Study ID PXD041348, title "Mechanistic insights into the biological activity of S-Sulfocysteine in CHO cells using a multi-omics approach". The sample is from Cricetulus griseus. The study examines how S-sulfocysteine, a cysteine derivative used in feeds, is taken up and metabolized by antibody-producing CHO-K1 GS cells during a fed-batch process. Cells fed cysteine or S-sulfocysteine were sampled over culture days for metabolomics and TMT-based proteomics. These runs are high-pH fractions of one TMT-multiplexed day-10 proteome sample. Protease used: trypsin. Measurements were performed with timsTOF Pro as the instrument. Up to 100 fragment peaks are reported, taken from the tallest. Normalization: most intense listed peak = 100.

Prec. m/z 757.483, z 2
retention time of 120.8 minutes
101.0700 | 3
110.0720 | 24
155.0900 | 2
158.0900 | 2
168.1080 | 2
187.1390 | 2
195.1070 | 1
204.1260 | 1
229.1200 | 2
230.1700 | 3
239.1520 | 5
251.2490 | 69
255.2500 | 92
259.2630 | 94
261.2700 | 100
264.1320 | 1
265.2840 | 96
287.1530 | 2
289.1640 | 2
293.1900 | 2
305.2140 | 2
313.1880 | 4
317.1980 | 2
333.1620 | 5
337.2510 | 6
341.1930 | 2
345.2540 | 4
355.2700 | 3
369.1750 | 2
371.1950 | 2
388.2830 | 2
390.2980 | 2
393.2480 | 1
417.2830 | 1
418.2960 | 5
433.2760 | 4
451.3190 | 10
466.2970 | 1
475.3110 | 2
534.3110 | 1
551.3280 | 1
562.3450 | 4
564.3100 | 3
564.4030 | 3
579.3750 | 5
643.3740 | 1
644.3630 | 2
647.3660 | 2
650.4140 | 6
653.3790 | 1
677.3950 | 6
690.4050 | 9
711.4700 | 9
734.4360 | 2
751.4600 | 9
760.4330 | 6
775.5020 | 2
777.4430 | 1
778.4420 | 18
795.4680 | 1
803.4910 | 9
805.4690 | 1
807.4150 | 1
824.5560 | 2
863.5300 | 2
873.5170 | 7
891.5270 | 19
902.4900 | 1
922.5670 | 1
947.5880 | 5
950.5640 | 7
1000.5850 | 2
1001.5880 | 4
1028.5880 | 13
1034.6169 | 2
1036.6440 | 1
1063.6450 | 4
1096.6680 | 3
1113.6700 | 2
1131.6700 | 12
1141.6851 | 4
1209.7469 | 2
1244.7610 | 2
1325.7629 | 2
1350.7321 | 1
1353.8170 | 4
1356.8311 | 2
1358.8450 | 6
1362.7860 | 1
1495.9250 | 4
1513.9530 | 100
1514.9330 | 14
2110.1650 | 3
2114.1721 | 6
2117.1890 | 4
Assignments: 451.3190 y_1+; 564.4030 y_2+; 711.4700 y_3+; 824.5560 y_4+; 1096.6680 y_7+; 418.2960 b_1+; 475.3110 b_2+; 562.3450 b_3+; 690.4050 b_4+; 803.4910 b_5+; 950.5640 b_6+; 1063.6450 b_7+; 390.2980 a_1+; 775.5020 a_5+; 922.5670 a_6+; 1513.9530 precursor+; 101.0700 imm. Q; 305.2140 cleaved tag
Assignment: [+304.2071]-LGSQIFIK[+304.2071]
Confidence: 0.90
Competing matches: none found
Modifications: a TMTpro tag on the N-terminus and a TMTpro tag on K8
Calculated mass: 1512.9525 Da
Matched intensity: 19%
Neutral mass: 1512.951 Da